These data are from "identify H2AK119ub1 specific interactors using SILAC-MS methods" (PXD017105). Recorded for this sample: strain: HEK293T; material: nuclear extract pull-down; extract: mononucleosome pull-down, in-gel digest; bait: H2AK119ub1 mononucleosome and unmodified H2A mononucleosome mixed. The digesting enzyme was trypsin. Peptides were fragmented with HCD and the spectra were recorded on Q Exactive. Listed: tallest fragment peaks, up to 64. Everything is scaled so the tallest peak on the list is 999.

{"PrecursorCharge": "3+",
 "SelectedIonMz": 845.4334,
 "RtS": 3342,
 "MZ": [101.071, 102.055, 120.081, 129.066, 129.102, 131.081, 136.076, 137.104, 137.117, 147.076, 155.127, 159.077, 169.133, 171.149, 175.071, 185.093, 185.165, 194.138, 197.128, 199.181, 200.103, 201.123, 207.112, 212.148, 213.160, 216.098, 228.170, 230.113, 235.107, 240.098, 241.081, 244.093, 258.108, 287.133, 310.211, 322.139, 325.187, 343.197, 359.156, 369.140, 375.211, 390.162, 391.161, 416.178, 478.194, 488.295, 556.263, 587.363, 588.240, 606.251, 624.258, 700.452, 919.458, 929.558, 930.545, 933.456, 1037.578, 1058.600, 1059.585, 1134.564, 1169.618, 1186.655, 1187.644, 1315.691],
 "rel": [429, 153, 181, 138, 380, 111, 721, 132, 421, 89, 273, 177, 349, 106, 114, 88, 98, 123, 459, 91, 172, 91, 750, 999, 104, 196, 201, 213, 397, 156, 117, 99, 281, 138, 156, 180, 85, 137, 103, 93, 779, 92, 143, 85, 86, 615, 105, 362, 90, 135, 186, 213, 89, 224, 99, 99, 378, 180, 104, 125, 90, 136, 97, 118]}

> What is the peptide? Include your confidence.
AYSSSQPVISAQEQETQIVLYGK[+8.0142] 0.99

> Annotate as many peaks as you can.
155.13 y1; 212.15 y2; 375.21 y3; 488.30 y4; 587.36 y5; 700.45 y6; 929.56 y8; 1058.60 y9; 1186.66 y10; 1315.69 y11; 235.11 b2; 322.14 b3; 624.26 b6; 137.12 y1-H2O; 194.14 y2-H2O; 1169.62 y10-NH3; 391.16 b4-H2O; 478.19 b5-H2O; 606.25 b6-H2O; 207.11 a2; 131.08 int SA-CO; 147.08 int SS-CO; 159.08 int SA; 169.13 int PV-CO; 175.07 int SS; 185.17 int VI-CO; 197.13 int PV; 200.10 int AQ; 201.12 int IS; 213.16 int VI; 216.10 int SQ; 230.11 int TQ; 240.10 int QE-H2O; 258.11 int QE; 287.13 int SAQ; 310.21 int PVI; 325.19 int QPV; 343.20 int TQI; 359.16 int QET; 390.16 int SSSQ; 416.18 int SAQE; 101.07 imm Q; 102.06 imm E; 136.08 imm Y

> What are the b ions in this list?
b2, b3 and b6.